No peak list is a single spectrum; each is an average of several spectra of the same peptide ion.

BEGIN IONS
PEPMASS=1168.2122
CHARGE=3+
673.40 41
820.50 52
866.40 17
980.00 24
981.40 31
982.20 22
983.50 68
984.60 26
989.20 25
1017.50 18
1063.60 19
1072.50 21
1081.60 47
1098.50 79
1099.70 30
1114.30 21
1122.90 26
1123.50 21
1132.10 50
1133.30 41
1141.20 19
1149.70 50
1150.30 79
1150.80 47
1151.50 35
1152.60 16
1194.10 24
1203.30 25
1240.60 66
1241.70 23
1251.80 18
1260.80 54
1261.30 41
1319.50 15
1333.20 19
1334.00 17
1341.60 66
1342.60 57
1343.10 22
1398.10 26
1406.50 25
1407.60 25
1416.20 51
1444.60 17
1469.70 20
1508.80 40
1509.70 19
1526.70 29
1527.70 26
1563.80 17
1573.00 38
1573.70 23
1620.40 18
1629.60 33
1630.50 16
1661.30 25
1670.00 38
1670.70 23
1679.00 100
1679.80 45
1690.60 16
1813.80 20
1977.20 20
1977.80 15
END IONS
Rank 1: AGAC[Carbamidomethyl]HGLAQDSTPFIYSEQQTAADYFGEQLVK (prob. 99%)
Modifications: carbamidomethylation on C4
Elemental formula: C154H228N40O52S
Monoisotopic mass: 3501.6147 Da
Matched intensity: 59%
Backbone bonds with an ion: 16 of 31
Species: Schizosaccharomyces pombe
Stretches of unproven order: A1-Q9, S11-I15, S17-Q19
Assigned peaks:
* 673.40 = y6+
* 820.50 = y7+
* 866.40 = b9+
* 980.00 = y17-H2O++
* 981.40 = b10+
* 983.50 = y8+
* 984.60 = y8+ M+1
* 989.20 = y17++
* 1017.50 = b19++
* 1072.50 = b20-H2O++
* 1081.60 = b20++
* 1098.50 = y9+
* 1099.70 = y9+ M+1
* 1122.90 = b21-H2O++
* 1132.10 = b21++
* 1194.10 = b23-H2O++
* 1203.30 = b23++
* 1240.60 = y11+
* 1241.70 = y11+ M+1
* 1260.80 = b24++
* 1319.50 = y23++
* 1333.20 = b25-H2O++
* 1341.60 = y12+
* 1342.60 = y12+ M+1
* 1444.60 = b27++
* 1469.70 = y13+
* 1508.80 = b28++
* 1526.70 = b15+
* 1527.70 = b15+ M+1
* 1573.00 = b29++
* 1620.40 = b30-H2O++
* 1629.60 = b30++
* 1679.00 = b31++
* 1813.80 = y16+

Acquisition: Origin (species): Schizosaccharomyces pombe. Fragmentation | CID. Fragment masses are of low resolution, good to about 0.5 m/z.